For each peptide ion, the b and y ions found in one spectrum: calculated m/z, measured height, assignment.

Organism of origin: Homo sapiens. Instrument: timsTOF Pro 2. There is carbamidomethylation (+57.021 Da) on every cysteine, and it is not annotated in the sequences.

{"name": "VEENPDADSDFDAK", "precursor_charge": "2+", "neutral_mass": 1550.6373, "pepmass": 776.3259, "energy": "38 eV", "data": [
  {"mass": 229.118, "y": 0.68, "ann": "b2"},
  {"mass": 333.177, "y": 0.47, "ann": "y3"},
  {"mass": 358.161, "y": 1.00, "ann": "b3"},
  {"mass": 472.204, "y": 0.96, "ann": "b4"},
  {"mass": 480.245, "y": 0.57, "ann": "y4"},
  {"mass": 595.272, "y": 0.30, "ann": "y5"},
  {"mass": 682.304, "y": 0.60, "ann": "y6"},
  {"mass": 684.284, "y": 0.62, "ann": "b6"},
  {"mass": 755.321, "y": 0.54, "ann": "b7"},
  {"mass": 797.331, "y": 0.74, "ann": "y7"},
  {"mass": 868.368, "y": 0.43, "ann": "y8"},
  {"mass": 870.348, "y": 0.37, "ann": "b8"},
  {"mass": 957.380, "y": 0.41, "ann": "b9"},
  {"mass": 983.395, "y": 0.28, "ann": "y9"},
  {"mass": 1072.406, "y": 0.17, "ann": "b10"},
  {"mass": 1080.448, "y": 0.50, "ann": "y10"},
  {"mass": 1194.491, "y": 0.51, "ann": "y11"}
]}

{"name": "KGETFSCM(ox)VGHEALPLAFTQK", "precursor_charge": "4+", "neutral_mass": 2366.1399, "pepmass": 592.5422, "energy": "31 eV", "data": [
  {"mass": 315.166, "y": 0.36, "ann": "b3"},
  {"mass": 376.219, "y": 0.29, "ann": "y3"},
  {"mass": 523.287, "y": 0.30, "ann": "y4"},
  {"mass": 528.728, "y": 0.36, "ann": "b9 2+"},
  {"mass": 594.325, "y": 0.60, "ann": "y5"},
  {"mass": 707.409, "y": 0.34, "ann": "y6"},
  {"mass": 725.808, "y": 1.00, "ann": "b13 2+"},
  {"mass": 779.408, "y": 0.28, "ann": "y14 2+"},
  {"mass": 782.350, "y": 0.37, "ann": "b14 2+"},
  {"mass": 804.461, "y": 0.39, "ann": "y7"}
]}

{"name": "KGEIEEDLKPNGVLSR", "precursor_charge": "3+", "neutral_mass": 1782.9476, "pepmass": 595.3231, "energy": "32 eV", "data": [
  {"mass": 315.166, "y": 0.41, "ann": "b3"},
  {"mass": 371.714, "y": 0.52, "ann": "y7 2+"},
  {"mass": 375.235, "y": 0.52, "ann": "y3"},
  {"mass": 428.250, "y": 0.51, "ann": "b4"},
  {"mass": 435.761, "y": 0.61, "ann": "y8 2+"},
  {"mass": 492.303, "y": 0.62, "ann": "y9 2+"},
  {"mass": 521.774, "y": 0.57, "ann": "b9 2+"},
  {"mass": 531.325, "y": 0.09, "ann": "y5"},
  {"mass": 557.293, "y": 0.36, "ann": "b5"},
  {"mass": 645.368, "y": 0.84, "ann": "y6"},
  {"mass": 705.367, "y": 0.07, "ann": "b13 2+"},
  {"mass": 742.421, "y": 0.26, "ann": "y7"},
  {"mass": 799.923, "y": 0.61, "ann": "y14 2+"},
  {"mass": 801.362, "y": 0.50, "ann": "b7"},
  {"mass": 828.434, "y": 1.00, "ann": "y15 2+"},
  {"mass": 870.516, "y": 0.41, "ann": "y8"},
  {"mass": 914.447, "y": 0.35, "ann": "b8"},
  {"mass": 1042.542, "y": 0.46, "ann": "b9"}
]}

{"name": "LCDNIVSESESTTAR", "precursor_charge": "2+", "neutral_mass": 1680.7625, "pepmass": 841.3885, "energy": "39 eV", "data": [
  {"mass": 274.122, "y": 0.55, "ann": "b2"},
  {"mass": 389.149, "y": 0.61, "ann": "b3"},
  {"mass": 448.251, "y": 0.95, "ann": "y4"},
  {"mass": 503.192, "y": 0.66, "ann": "b4"},
  {"mass": 616.276, "y": 1.00, "ann": "b5"},
  {"mass": 664.326, "y": 0.79, "ann": "y6"},
  {"mass": 751.358, "y": 0.57, "ann": "y7"},
  {"mass": 880.401, "y": 0.53, "ann": "y8"},
  {"mass": 967.433, "y": 0.60, "ann": "y9"},
  {"mass": 1066.501, "y": 0.33, "ann": "y10"},
  {"mass": 1179.585, "y": 0.33, "ann": "y11"}
]}

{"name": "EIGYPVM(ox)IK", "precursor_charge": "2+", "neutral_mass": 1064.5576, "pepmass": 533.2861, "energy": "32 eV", "data": [
  {"mass": 243.134, "y": 0.04, "ann": "b2"},
  {"mass": 260.197, "y": 0.04, "ann": "y2"},
  {"mass": 300.155, "y": 0.08, "ann": "b3"},
  {"mass": 407.232, "y": 0.10, "ann": "y3"},
  {"mass": 463.219, "y": 0.01, "ann": "b4"},
  {"mass": 506.301, "y": 0.07, "ann": "y4"},
  {"mass": 560.271, "y": 0.01, "ann": "b5"},
  {"mass": 603.353, "y": 1.00, "ann": "y5"},
  {"mass": 659.340, "y": 0.01, "ann": "b6"},
  {"mass": 766.417, "y": 0.06, "ann": "y6"},
  {"mass": 806.375, "y": 0.01, "ann": "b7"},
  {"mass": 823.438, "y": 0.35, "ann": "y7"},
  {"mass": 936.522, "y": 0.01, "ann": "y8"}
]}

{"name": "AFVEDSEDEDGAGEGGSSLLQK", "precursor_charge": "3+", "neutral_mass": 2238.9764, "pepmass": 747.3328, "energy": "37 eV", "data": [
  {"mass": 318.181, "y": 0.44, "ann": "b3"},
  {"mass": 388.255, "y": 0.49, "ann": "y3"},
  {"mass": 447.224, "y": 0.30, "ann": "b4"},
  {"mass": 501.340, "y": 0.38, "ann": "y4"},
  {"mass": 552.288, "y": 0.33, "ann": "y12 2+"},
  {"mass": 562.251, "y": 0.10, "ann": "b5"},
  {"mass": 588.372, "y": 0.40, "ann": "y5"},
  {"mass": 649.283, "y": 0.20, "ann": "b6"},
  {"mass": 675.404, "y": 0.29, "ann": "y6"},
  {"mass": 732.425, "y": 0.46, "ann": "y7"},
  {"mass": 789.446, "y": 1.00, "ann": "y8"},
  {"mass": 893.352, "y": 0.33, "ann": "b8"},
  {"mass": 918.489, "y": 0.30, "ann": "y9"},
  {"mass": 975.511, "y": 0.40, "ann": "y10"},
  {"mass": 1022.395, "y": 0.59, "ann": "b9"},
  {"mass": 1046.548, "y": 0.17, "ann": "y11"},
  {"mass": 1103.569, "y": 0.30, "ann": "y12"},
  {"mass": 1194.443, "y": 0.42, "ann": "b11"},
  {"mass": 1265.480, "y": 0.30, "ann": "b12"},
  {"mass": 1322.502, "y": 0.42, "ann": "b13"}
]}